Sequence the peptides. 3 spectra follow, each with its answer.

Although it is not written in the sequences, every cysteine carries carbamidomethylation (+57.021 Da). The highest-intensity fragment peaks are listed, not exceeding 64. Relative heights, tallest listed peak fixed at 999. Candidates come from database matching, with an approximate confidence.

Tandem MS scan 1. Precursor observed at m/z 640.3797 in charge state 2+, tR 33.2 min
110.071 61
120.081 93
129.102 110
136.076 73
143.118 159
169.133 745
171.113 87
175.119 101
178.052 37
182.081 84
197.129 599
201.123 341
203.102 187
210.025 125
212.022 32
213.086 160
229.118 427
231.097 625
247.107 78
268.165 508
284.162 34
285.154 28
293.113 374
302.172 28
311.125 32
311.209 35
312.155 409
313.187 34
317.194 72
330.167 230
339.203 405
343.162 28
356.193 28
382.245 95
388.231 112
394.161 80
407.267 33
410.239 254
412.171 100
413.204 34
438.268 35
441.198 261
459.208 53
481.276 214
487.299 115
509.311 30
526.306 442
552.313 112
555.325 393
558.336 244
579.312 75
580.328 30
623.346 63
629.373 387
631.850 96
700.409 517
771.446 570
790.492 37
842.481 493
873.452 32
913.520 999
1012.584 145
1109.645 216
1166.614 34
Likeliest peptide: AVPVAAAAAAVAAAR
ID confidence: high, 99%
Elemental formula: C56H98N18O16
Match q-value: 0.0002
Neutral mass: 1278.745 Da
Order not shown by the fragments: A1-V2
Fragment ions: 175.119 y1, 317.194 y3, 388.231 y4, 487.299 y5, 558.336 y6, 629.373 y7, 700.409 y8, 771.446 y9, 842.481 y10, 913.520 y11, 1012.584 y12, 1109.645 y13, 555.325 y13(2+), 171.113 b2, 268.165 b3, 438.268 b5, 509.311 b6, 143.118 a2, 169.133 int. VP-CO, 197.129 int. VP, 285.154 int. AAAA, 313.187 int. VAAA, 339.203 int. PVAA, 410.239 int. PVAAA, 481.276 int. PVAAAA

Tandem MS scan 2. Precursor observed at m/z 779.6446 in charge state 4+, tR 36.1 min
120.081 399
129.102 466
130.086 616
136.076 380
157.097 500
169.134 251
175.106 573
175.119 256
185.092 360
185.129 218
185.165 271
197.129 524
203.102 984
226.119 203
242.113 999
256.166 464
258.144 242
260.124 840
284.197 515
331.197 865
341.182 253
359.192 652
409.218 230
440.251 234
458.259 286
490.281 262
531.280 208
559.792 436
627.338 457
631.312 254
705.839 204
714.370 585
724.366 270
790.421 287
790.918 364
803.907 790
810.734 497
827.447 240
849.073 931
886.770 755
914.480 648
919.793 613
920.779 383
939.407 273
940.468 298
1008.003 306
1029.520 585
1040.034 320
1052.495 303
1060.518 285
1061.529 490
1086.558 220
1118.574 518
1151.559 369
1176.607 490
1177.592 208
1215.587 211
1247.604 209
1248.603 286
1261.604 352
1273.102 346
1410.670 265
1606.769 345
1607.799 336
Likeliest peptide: TTGVVLDSGDGVTHAVPVYEGFSLSHAIMR
ID confidence: high, 99%
Elemental formula: C137H215N37O44S
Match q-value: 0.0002
Protein match: Actin, putative (BN1205_003160, B9PQT4)
Neutral mass: 3114.549 Da
Order not shown by the fragments: S8-D10, G11-V12, T13-A15, V16-P17, V18-Y19, A27-M29
Fragment ions: 175.119 y1, 490.281 y4, 627.338 y5, 714.370 y6, 827.447 y7, 914.480 y8, 531.280 y9(2+), 1118.574 y10, 559.792 y10(2+), 1247.604 y11, 1008.003 y18(2+), 724.366 y20(3+), 1215.587 y23(2+), 810.734 y23(3+), 1273.102 y24(2+), 849.073 y24(3+), 886.770 y25(3+), 919.793 y26(3+), 203.102 b2, 260.124 b3, 359.192 b4, 458.259 b5, 1410.670 b15, 705.839 b15(2+), 803.907 b17(2+), 185.092 b2-H2O, 242.113 b3-H2O, 341.182 b4-H2O, 440.251 b5-H2O, 175.106 a2, 331.197 a4, 129.102 int. GV-CO, 157.097 int. GV, 169.134 int. VP-CO, 185.129 int. AI, 197.129 int. VP, 256.166 int. GVV, 258.144 int. TGV, 409.218 int. VTHA, 120.081 Imm-F, 136.076 Imm-Y, 1248.603 y11 iso1

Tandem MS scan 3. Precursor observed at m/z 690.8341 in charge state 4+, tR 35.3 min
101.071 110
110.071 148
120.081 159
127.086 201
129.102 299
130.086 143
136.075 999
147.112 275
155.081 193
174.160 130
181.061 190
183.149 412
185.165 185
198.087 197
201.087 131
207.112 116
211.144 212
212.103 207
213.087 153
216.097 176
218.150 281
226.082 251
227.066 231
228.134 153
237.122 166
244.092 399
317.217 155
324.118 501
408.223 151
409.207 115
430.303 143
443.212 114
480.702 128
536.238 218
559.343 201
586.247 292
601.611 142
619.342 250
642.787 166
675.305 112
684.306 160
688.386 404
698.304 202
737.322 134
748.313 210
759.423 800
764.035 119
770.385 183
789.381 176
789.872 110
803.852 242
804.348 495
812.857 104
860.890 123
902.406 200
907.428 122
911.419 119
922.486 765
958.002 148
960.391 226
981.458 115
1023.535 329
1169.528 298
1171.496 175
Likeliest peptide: QDPLPDFGGHHPDPNLTYAEELVAK
ID confidence: fairly high, 90%
Elemental formula: C124H182N32O40
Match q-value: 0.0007
Protein match: phosphoglucomutase (alpha-D-glucose-1,6-bisphosphate-dependent) (BN1205_033350, A0A0F7USE7)
Neutral mass: 2759.307 Da
Order not shown by the fragments: Q1-D2, P3-N15
Fragment ions: 147.112 y1, 218.150 y2, 317.217 y3, 430.303 y4, 559.343 y5, 688.386 y6, 759.423 y7, 922.486 y8, 1023.535 y9, 244.092 b2, 812.857 b15(2+), 129.102 y1-H2O, 130.086 y1-NH3, 226.082 b2-H2O, 227.066 b2-NH3, 324.118 b3-NH3, 698.304 b13-H2O(2+), 803.852 b15-H2O(2+), 804.348 b15-NH3(2+), 860.890 b16-NH3(2+), 911.419 b17-NH3(2+), 101.071 a1, 216.097 a2, 183.149 int. PL-CO, 201.087 int. AE, 211.144 int. PL, 212.103 int. PN, 213.087 int. DP, 228.134 int. NL, 443.212 int. AEEL, 110.071 Imm-H, 120.081 Imm-F, 136.075 Imm-Y

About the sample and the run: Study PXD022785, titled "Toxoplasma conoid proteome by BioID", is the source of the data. Organism of origin: Toxoplasma gondii RH. Peptides were produced with trypsin as the protease. The instrument in this experiment was Q Exactive.